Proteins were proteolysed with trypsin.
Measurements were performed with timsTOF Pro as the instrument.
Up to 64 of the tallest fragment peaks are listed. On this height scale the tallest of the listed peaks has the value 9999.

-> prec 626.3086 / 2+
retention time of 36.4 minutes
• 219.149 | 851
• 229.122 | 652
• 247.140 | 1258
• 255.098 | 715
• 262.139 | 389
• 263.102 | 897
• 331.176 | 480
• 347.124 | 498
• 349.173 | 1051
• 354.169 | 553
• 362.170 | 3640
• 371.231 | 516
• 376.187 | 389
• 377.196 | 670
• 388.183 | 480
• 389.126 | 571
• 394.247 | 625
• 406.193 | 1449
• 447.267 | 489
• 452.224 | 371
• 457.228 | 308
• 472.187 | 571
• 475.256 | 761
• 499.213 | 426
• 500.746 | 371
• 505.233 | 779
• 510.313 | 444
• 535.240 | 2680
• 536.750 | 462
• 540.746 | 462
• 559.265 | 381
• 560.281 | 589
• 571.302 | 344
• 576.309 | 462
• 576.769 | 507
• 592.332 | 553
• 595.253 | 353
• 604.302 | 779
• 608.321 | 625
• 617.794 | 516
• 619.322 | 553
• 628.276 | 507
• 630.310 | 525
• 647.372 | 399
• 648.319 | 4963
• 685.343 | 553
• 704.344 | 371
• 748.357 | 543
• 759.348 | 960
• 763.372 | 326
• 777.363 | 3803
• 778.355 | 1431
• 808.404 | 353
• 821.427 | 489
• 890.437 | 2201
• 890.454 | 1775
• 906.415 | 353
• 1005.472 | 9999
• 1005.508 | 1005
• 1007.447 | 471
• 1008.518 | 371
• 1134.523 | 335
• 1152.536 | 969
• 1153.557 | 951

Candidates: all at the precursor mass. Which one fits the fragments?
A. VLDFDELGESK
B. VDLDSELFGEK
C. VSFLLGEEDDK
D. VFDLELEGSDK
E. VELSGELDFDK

D
Counting the matched b and y ions gives 4 for A, 2 for B, 4 for C, 14 for D and 4 for E.

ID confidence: very strong
Fragment assignments: 219.149 (a2), 247.140 (b2), 262.139 (y2), 263.102 (int(FD)), 349.173 (y3), 362.170 (b3), 376.187 (int(FDL)), 388.183 (y4-H2O), 406.193 (y4), 475.256 (b4), 535.240 (y5), 576.769 (y10(2+)), 604.302 (b5), 617.794 (p-NH3(2+)), 630.310 (y6-H2O), 648.319 (y6), 759.348 (y7-H2O), 777.363 (y7), 890.454 (y8), 1005.472 (y9), 1134.523 (y10-H2O), 1152.536 (y10)